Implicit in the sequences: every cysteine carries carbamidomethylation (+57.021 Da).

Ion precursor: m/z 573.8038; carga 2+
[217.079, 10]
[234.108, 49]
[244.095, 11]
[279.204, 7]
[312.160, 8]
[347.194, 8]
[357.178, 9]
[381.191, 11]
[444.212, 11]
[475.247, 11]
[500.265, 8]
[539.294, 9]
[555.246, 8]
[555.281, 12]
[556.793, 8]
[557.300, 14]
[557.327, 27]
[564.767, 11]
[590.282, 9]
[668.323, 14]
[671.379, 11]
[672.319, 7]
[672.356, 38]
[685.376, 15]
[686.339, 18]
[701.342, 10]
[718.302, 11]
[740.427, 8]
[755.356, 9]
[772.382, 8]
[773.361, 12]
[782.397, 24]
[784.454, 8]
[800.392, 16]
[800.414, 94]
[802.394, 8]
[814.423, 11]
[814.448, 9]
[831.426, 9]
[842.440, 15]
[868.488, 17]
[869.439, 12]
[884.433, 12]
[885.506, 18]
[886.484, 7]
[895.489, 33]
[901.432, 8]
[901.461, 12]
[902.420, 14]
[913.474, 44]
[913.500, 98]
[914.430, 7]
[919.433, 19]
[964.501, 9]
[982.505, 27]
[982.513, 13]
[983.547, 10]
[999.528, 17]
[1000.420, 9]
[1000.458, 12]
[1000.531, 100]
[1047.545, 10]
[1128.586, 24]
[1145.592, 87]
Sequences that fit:
1) VKESLDQLSQ [firm]
PTMs: none
Formula: C48H83N13O19
Monoisotopic mass: 1145.5928 Da
Error: +0.2 ppm
Precursor neutral mass: 1145.593 Da
Order not shown by the fragments: E3-L5
Fragment matches:
217.079: y2-NH3
234.108: y2
244.095: int(DQ)
347.194: y3
357.178: int(LDQ)
444.212: int(SLDQ)
475.247: y4
557.327: b5
590.282: y5
672.356: b6
686.339: y6-NH3
772.382: y7-H2O
773.361: y7-NH3
782.397: b7-H2O
800.414: b7
885.506: a8
895.489: b8-H2O
901.432: y8-H2O
902.420: y8-NH3
913.500: b8
919.433: y8
982.513: b9-H2O
1000.531: b9
1047.545: y9

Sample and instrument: Enzymatic digestion was performed using trypsin. For these measurements the instrument was autoflex and fragmentation was done by CID.